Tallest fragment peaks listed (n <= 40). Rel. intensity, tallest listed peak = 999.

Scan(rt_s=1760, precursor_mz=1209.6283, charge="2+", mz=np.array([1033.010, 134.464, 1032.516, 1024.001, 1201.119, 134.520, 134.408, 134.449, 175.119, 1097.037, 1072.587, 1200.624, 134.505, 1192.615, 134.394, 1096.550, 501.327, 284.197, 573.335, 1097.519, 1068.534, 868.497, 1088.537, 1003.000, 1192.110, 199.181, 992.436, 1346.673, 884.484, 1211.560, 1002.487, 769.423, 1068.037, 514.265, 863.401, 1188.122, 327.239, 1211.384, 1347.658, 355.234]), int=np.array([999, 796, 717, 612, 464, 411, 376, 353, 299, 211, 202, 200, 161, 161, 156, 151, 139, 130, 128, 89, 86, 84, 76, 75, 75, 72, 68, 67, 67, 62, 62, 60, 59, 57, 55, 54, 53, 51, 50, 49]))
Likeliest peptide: LIGAPPGYVGYEEGGQLSEAVRR (confidence 90%)
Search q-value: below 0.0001
Observed mass: 2417.242 Da
Stretches of unproven order: P5-Y8, G10-E13, G14-E19, A20-R22
Labelled peaks:
175.119,y_1+
199.181,a_2+
284.197,b_3+
327.239,a_4+
355.234,b_4+
501.327,y_4+
514.265,PPGYV internal
769.423,b_8+
868.497,b_9+
1024.001,y_19-NH3++
1032.516,y_19++
1033.010,y_19++ M+1
1068.037,y_20++
1068.534,y_20++ M+1
1072.587,y_10+
1096.550,y_21++
1200.624,prec-H2O++
1201.119,prec-NH3++
1346.673,b_13+

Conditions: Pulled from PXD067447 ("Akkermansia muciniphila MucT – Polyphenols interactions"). The material is from Akkermansia muciniphila ATCC BAA-835. Experimental condition: strain: MucT (ATCC BAA-835); material: cells; medium: basal medium; treatment: vehicle control; time: 21 h. Protease used: trypsin. Precursors were fragmented using HCD; instrument: Orbitrap Exploris 480.